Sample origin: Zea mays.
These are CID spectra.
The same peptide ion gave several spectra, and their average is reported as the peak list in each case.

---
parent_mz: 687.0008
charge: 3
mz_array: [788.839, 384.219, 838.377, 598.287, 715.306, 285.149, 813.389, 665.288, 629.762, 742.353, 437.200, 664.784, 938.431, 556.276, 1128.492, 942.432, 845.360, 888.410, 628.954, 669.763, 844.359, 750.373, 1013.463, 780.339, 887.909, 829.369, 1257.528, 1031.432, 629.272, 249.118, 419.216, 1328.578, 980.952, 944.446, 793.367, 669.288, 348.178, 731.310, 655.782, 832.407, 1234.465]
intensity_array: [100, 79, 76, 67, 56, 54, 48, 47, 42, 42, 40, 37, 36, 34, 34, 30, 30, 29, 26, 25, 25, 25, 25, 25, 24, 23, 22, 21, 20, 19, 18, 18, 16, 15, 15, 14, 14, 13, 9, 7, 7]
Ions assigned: y14²⁺ 788.84, b4 384.22, y15²⁺ 838.38, y13²⁺ 715.31, b3 285.15, y7 813.39, y12²⁺ 13C 665.29, y6 742.35, y12²⁺ 664.78, y5 556.28, y10 1128.49, y8 942.43, y16²⁺ 13C 888.41, y9 1013.46, y14-NH3²⁺ 780.34, y16²⁺ 887.91, y15-H2O²⁺ 829.37, y11 1257.53, y11²⁺ 629.27, internal FT 249.12, y4 419.22, y12 1328.58, y12-H2O²⁺ 655.78
Candidate: VGQVVFTAEDAEAWHSQGK (99%)
Modified residues: none | Matched intensity: 66% | Cleavages seen: 13 of 18 | Source protein: Pyruvate, phosphate dikinase 1, chloroplastic (PPDK1, P11155) | Species: Zea mays | Residues the ladder does not order: V1-Q3, S16-K19